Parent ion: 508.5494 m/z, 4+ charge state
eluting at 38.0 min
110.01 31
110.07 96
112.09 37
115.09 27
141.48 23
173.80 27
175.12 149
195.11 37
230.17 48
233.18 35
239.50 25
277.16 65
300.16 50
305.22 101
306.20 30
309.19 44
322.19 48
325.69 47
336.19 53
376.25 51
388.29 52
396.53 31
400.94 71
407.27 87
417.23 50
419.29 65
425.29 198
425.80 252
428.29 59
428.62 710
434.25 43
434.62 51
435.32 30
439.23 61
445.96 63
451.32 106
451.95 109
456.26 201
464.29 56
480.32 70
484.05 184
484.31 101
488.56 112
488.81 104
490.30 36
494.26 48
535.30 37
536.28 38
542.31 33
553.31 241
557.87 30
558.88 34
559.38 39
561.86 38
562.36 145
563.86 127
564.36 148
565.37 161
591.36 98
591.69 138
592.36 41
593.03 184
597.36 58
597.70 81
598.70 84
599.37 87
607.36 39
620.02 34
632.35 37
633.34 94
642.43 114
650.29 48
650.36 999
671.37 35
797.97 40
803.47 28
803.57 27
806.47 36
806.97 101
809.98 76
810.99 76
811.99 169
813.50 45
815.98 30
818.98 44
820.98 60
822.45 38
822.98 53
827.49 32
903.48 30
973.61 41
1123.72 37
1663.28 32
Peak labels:
175.12: y1
456.26: y4
553.31: y5
277.16: y5^2
650.36: y6
325.69: y6^2
425.80: b2^2
400.94: b5^3
439.23: y4-17
535.30: y5-18
536.28: y5-17
632.35: y6-18
542.31: y10-98^2
642.43: b6-98^2
484.05: p-98^4
112.09: imm(R-17)
305.22: intact tag
484.31: p-98^4 M+1
Peptide call: (+304.21)-LK(+304.21)PPRT(+79.97)PPPPSR
Estimated confidence: 0.99
PTMs: a TMTpro tag on the N-terminus, a TMTpro tag on K2 and phosphorylation on T6
Calculated monoisotopic mass: 2030.1687 Da
Taxon: Homo sapiens
Measured neutral mass: 2030.168 Da
Order not shown by the fragments: L1-K2, P3-R5, P9-S11

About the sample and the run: The sample under study is from Homo sapiens. Conditions of this sample: strain: HEC-50B; material: cells; time: 12 days culture; extract: phosphopeptides (Fe-NTA enrichment); mixed conditions: wild type and MAPK14 knockout, 2D monolayer and 3D spheroid; fraction: 2. Digested with trypsin. The peptide ions were fragmented by HCD; the mass spectrometer was Orbitrap Exploris 480.